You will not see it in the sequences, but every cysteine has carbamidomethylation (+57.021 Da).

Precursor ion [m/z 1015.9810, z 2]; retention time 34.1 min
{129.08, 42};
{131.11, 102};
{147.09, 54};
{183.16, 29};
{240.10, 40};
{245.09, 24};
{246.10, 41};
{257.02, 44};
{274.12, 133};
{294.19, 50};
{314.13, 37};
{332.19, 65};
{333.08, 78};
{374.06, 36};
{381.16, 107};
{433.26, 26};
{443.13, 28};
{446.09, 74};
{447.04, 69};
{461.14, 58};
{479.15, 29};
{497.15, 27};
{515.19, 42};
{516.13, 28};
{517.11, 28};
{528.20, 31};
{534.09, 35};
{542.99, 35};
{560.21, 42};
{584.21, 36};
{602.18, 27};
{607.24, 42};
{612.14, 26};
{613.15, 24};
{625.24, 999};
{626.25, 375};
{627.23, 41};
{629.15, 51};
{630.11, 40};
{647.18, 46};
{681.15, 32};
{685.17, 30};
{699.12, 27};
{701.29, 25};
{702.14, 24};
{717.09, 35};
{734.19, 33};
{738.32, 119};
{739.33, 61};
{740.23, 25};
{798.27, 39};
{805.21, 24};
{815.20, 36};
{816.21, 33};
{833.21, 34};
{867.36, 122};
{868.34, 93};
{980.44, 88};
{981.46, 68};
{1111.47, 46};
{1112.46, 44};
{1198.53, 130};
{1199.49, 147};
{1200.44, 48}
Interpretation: LCGDNSSVSMIEIPFSFK - 0.99
Calculated mass: 2029.9489 Da
Error: -0.7 ppm
Backbone bonds with an ion: 15 of 17
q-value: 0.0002
Organism: Drosophila melanogaster
Residues the ladder does not order: L1-C2, G3-D4
Ions assigned:
  129.08 y1-18
  147.09 y1
  246.10 a2
  274.12 b2
  294.19 y2
  381.16 y3
  446.09 b4
  528.20 y4
  560.21 b5
  607.24 y5-18
  625.24 y5
  626.25 y5 isotope
  629.15 b6-18
  647.18 b6
  717.09 b7-17
  734.19 b7
  738.32 y6
  739.33 y6 isotope
  805.21 a8
  815.20 b8-18
  833.21 b8
  867.36 y7
  980.44 y8
  981.46 y8 isotope
  1111.47 y9
  1198.53 y10

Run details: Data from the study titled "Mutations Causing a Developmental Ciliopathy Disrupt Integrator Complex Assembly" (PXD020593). The study's record names Drosophila melanogaster and Homo sapiens. enzyme=trypsin. MS/MS acquired on Orbitrap Fusion. The fragment scans are low resolution (about ±0.5 m/z).